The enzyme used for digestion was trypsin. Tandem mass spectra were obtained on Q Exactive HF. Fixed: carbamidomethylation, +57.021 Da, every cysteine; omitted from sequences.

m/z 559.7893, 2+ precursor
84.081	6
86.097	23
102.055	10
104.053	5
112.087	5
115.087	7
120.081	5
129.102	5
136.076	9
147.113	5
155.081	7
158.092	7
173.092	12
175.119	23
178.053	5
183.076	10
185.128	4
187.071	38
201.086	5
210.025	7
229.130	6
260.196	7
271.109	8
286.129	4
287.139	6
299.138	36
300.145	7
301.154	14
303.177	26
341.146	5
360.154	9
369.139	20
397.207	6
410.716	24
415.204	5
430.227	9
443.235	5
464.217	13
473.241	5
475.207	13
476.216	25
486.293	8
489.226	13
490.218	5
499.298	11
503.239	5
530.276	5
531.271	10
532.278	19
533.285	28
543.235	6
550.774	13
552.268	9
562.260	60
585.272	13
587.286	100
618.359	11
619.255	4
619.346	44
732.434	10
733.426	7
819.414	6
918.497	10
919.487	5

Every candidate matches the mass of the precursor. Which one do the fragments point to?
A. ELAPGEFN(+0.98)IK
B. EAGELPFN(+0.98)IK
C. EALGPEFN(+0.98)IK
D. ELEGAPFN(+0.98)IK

EAGELPFN(+0.98)IK, candidate B.

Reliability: 0.90
Interpreted peaks:
84.081 → K-NH3 immonium
86.097 → L/I immonium
102.055 → a1+
120.081 → F immonium
129.102 → y1-H2O+
147.113 → y1+
173.092 → a2+
183.076 → b2-H2O+
201.086 → b2+
260.196 → y2+
360.154 → int(PFN(+0.98))
369.139 → b4-H2O+
397.207 → int(GELP)
473.241 → int(LPFN(+0.98))
550.774 → p-H2O++
619.346 → y5+
732.434 → y6+
918.497 → y8+